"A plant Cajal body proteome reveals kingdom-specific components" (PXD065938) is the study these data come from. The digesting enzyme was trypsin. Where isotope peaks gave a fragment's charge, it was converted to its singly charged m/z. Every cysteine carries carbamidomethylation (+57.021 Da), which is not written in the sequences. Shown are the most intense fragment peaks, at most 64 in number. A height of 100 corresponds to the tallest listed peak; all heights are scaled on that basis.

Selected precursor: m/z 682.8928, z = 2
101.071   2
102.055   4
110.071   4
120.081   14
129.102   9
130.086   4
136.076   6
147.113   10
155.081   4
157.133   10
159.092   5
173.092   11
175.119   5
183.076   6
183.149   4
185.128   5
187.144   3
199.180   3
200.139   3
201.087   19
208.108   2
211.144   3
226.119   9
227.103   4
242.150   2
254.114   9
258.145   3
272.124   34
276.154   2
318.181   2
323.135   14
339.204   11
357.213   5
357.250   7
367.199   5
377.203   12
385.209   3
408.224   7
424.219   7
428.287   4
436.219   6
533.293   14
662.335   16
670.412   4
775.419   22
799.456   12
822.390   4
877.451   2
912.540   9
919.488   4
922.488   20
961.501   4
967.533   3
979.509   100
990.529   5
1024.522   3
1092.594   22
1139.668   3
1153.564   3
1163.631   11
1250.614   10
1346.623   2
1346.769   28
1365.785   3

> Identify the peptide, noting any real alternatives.
QPNLLELEAPIK
Estimated probability: 99%

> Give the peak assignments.
147.113 [y1]; 357.250 [y3]; 428.287 [y4]; 670.412 [y6]; 799.456 [y7]; 912.540 [y8]; 1139.668 [y10]; 226.119 [b2]; 129.102 [y1-H2O]; 130.086 [y1-NH3]; 208.108 [b2-H2O]; 323.135 [b3-NH3]; 436.219 [b4-NH3]; 919.488 [b8-H2O]; 990.529 [b9-H2O]; 101.071 [a1]; 102.055 [imm(E)]

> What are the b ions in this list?
b2.

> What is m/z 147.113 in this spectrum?
mz=147.113; ion=y1; description=the last residue (K), charge 1+

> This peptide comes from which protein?
Serine/threonine-protein phosphatase PP1 isozyme 2 (NPP2, O04857, Nicotiana tabacum), residues 53 to 64; number of other genes with the same peptide: 9.

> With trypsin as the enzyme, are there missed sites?
The peptide contains none.